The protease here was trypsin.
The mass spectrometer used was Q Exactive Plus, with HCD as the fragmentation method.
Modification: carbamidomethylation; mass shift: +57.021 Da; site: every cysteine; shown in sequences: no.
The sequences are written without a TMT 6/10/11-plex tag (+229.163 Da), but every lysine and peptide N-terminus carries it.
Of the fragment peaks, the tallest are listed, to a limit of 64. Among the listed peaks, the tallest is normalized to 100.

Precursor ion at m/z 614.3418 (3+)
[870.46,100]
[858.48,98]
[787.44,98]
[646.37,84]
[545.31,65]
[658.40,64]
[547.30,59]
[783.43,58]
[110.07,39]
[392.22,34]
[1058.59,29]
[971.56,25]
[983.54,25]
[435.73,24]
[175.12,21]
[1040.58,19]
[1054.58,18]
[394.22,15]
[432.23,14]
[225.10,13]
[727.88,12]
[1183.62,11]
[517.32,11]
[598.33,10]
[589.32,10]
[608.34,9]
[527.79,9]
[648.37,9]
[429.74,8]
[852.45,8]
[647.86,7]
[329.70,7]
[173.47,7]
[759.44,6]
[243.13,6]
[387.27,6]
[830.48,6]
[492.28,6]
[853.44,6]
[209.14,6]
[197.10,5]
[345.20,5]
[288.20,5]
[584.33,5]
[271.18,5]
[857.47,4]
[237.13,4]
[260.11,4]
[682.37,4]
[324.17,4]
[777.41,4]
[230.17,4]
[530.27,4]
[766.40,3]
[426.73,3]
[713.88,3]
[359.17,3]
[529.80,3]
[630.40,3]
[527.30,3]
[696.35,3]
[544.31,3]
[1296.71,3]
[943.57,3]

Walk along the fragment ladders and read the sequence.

The neutral mass is 1840.004 Da for the 3+ precursor at m/z 614.3418.

We read the y series from the C-terminus, starting from water plus a proton (19.018):
y1 175.12: +156.10 = R
y2 288.20: +113.08 = L/I
y3 387.27: +99.07 = V
y4 547.30: +160.03 = C(+57.02)
y5 646.37: +99.07 = V
y6 783.43: +137.06 = H
y7 870.46: +87.03 = S
y8 983.54: +113.08 = L/I
y9 1054.58: +71.04 = A
y10 1183.62: +129.04 = E
y11 1296.71: +113.09 = L/I
Gap between the last y ion and the whole peptide (MH+): 544.30 = a gap that could be E + W, after taking off the terminal +229.16

b ladder, read from the N-terminal end, beginning with a proton (1.007):
b1 345.20: +344.19 = D with the terminal +229.16
b2 432.23: +87.03 = S
b3 545.31: +113.08 = L/I
b4 658.40: +113.09 = L/I
b5 787.44: +129.04 = E
b6 858.48: +71.04 = A
b7 971.56: +113.08 = L/I
b8 1058.59: +87.03 = S

For the matched peptide, DSILEALSHVCVIR, the calculated mass is 1840.008 Da. Note that the steps do not separate L from I.

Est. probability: 99%
Peaks accounted for:
- immonium H, 110.07
- y1, 175.12
- int. SH-CO, 197.10
- int. HV-CO, 209.14
- int. SH, 225.10
- whole tag, 230.17
- int. HV, 237.13
- int. LE, 243.13
- int. VC, 260.11
- y2-NH3, 271.18
- y2, 288.20
- int. SHV, 324.17
- b1, 345.20
- int. VCV, 359.17
- y3, 387.27
- y6^2, 392.22
- y7-H2O^2, 426.73
- b2, 432.23
- y7^2, 435.73
- y8^2, 492.28
- a3, 517.32
- b3-H2O, 527.30
- y9^2, 527.79
- b3, 545.31
- y4, 547.30
- b9-H2O^2, 589.32
- b9^2, 598.33
- precursor-H2O^3, 608.34
- a4, 630.40
- y5, 646.37
- b10^2, 647.86
- b10^2 isotope, 648.37
- b4, 658.40
- b11^2, 727.88
- a5, 759.44
- y6-NH3, 766.40
- b12^2, 777.41
- y6, 783.43
- b5, 787.44
- a6, 830.48
- y7-H2O, 852.45
- b6, 858.48
- y7, 870.46
- a7, 943.57
- b7, 971.56
- y8, 983.54
- b8-H2O, 1040.58
- y9, 1054.58
- b8, 1058.59
- y10, 1183.62
- y11, 1296.71